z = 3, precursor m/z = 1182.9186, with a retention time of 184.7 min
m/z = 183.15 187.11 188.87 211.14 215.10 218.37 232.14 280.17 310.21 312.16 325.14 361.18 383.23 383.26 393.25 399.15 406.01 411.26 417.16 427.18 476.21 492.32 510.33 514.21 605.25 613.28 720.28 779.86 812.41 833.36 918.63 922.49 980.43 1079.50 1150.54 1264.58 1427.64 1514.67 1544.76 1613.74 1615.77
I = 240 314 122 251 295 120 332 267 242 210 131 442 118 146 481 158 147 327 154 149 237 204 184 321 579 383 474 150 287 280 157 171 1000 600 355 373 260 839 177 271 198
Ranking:
1) DVSDPVPLVTVPSLLGSGAEVSYNAVFIDEDEGR - 0.99
Monoisotopic mass: 3545.7413 Da | Precursor error: -2.1 ppm | Matched intensity: 76% | Bonds covered: 18 of 33 | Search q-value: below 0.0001 | Source protein: Alcohol dehydrogenase, iron-containing (CT1152, Q8KDA2) | Protein's organism: Chlorobaculum tepidum | Precursor neutral mass: 3545.734 Da | Order not fixed by the main ion series: D1-V2, S3-D4, P7-V9, T10-E20, G33-R34
Peak assignments:
232.14  y2
361.18  y3
476.21  y4
605.25  y5
720.28  y6
833.36  y7
980.43  y8
1079.50  y9
1150.54  y10
1264.58  y11
1427.64  y12
1514.67  y13
1613.74  y14
215.10  b2
417.16  b4
514.21  b5
613.28  b6
922.49  b9
399.15  b4-H2O
187.11  a2
183.15  internal PL-CO
211.14  internal PL
310.21  internal VPL
312.16  internal DPV
411.26  internal PLVT
510.33  internal PLVTV

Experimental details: The sample was sourced from Chlorobaculum tepidum TLS. Lysis in S-TRAP buffer, TCEP/IAA, S-TRAP digestion, C18 desalting; nanoLC (C18, 45 min gradient for globules, 180 min for cells) on Orbitrap Fusion Lumos, DDA, HCD. Experimental condition: material: whole cell lysate; time: 20 hours post incubation. Digested with trypsin. Ions fragmented via HCD.